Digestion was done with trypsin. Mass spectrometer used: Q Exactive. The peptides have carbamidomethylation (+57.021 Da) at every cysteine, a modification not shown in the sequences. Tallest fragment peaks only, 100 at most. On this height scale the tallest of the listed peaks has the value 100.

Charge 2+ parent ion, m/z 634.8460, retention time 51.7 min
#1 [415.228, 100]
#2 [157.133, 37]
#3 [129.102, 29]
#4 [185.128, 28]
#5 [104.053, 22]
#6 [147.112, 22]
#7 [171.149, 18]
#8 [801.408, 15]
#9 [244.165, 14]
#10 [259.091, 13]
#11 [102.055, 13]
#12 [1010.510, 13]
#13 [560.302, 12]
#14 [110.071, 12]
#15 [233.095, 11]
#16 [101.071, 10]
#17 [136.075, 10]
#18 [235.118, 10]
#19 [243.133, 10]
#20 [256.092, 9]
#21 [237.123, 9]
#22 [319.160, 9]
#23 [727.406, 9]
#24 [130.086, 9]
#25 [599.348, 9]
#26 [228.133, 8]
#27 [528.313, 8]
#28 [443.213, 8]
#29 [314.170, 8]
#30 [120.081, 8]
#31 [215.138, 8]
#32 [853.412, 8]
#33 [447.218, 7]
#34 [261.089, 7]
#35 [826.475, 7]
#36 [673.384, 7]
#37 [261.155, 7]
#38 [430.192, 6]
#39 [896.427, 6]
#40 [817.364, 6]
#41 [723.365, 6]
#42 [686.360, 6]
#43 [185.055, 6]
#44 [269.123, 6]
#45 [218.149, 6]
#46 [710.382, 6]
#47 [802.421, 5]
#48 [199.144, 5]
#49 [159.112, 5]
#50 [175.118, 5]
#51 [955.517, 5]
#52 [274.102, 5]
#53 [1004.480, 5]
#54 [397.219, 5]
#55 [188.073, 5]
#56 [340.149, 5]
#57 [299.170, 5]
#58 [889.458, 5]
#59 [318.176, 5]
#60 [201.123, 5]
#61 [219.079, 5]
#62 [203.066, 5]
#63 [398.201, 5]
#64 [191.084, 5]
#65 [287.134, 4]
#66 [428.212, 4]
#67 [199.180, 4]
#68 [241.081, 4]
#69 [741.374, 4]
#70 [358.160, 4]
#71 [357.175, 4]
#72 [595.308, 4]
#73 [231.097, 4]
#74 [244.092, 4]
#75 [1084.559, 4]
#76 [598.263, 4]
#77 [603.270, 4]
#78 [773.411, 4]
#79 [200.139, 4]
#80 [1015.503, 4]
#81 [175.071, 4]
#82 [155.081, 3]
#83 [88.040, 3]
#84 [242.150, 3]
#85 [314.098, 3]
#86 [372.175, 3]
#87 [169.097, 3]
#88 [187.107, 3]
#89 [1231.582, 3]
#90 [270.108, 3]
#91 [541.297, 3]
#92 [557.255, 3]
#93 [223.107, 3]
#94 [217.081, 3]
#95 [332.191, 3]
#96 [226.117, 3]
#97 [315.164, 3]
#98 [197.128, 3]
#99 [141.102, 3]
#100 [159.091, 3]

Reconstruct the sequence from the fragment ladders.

The precursor sits at m/z 634.8460 with charge 2+, so the neutral mass is 1267.677 Da.

Take water plus a proton (19.018) as the start and read the y series from the C-terminus:
y1 147.112: +128.094 = K
y2 261.155: +114.043 = N
y3 318.176: +57.021 = G
y4 415.228: +97.052 = P
y5 528.313: +113.085 = L/I
y6 599.348: +71.035 = A
y7 727.406: +128.058 = Q
y8 826.475: +99.069 = V
y9 955.517: +129.042 = E
y10 1084.559: +129.042 = E
Beyond the last y ion, up to the whole peptide (MH+): 184.13 = a gap (could be A + L/I, in either order)

The b ions, taken from the N-terminus, build up from a proton (1.007):
b2 185.128: +184.121 = a gap (could be A + L/I, in either order)
b3 314.170: +129.042 = E
b4 443.213: +129.043 = E
b? 741.374: +298.161 = an unassigned stretch

These singly charged ions give only part of the sequence: (184.121 Da)EEVQALPGNK. Any L could be I.

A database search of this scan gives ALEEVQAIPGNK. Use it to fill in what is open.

AL accounts for the 184.121 gap (calc. 184.121).
The peptide's calculated mass is 1267.677 Da.

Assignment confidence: 0.99
Fragment ions:
* 101.07 = immonium Q
* 102.06 = immonium E
* 129.10 = y_1-H2O
* 130.09 = y_1-NH3
* 147.11 = y_1
* 157.13 = a_2
* 185.13 = b_2
* 261.16 = y_2
* 269.12 = internal PGN
* 299.17 = internal VQA
* 314.17 = b_3
* 318.18 = y_3
* 340.15 = internal EEV-H2O
* 357.18 = internal EVQ
* 358.16 = internal EEV
* 372.18 = internal LEE
* 397.22 = y_4-H2O
* 398.20 = y_4-NH3
* 415.23 = y_4
* 428.21 = internal EVQA
* 443.21 = b_4
* 528.31 = y_5
* 599.35 = y_6
* 710.38 = y_7-NH3
* 723.37 = b_7-H2O
* 727.41 = y_7
* 741.37 = b_7
* 826.48 = y_8
* 955.52 = y_9
* 1084.56 = y_10